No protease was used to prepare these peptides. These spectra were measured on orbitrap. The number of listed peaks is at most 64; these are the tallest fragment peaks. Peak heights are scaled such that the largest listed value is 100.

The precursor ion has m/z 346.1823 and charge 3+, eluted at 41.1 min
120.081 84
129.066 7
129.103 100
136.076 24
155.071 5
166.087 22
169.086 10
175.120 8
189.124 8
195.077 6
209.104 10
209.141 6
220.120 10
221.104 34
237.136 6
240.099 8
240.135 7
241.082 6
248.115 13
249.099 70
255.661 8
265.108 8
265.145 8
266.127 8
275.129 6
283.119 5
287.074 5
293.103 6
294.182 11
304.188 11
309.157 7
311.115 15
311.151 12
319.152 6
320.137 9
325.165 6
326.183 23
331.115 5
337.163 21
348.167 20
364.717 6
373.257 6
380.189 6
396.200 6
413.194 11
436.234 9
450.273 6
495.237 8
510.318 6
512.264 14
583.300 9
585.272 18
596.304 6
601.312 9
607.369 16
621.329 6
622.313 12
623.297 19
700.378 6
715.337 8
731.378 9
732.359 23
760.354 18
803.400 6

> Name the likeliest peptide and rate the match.
AQHVFQHAV
ID confidence: 99%

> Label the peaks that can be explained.
120.081 [imm. F], 326.183 [y3], 337.163 [b3], 512.264 [internal QHVF], 413.194 [internal FQH], 169.086 [b3++], 436.234 [b4], 583.300 [b5], 320.137 [b3-NH3], 601.312 [y5], 189.124 [y2], 700.378 [y6], 319.152 [b3-H2O]

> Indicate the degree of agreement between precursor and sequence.
Theory gives m/z 346.1823; the error is then +0.1 ppm.

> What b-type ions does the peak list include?
b3, b4 and b5.

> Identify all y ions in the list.
y2, y3, y5 and y6.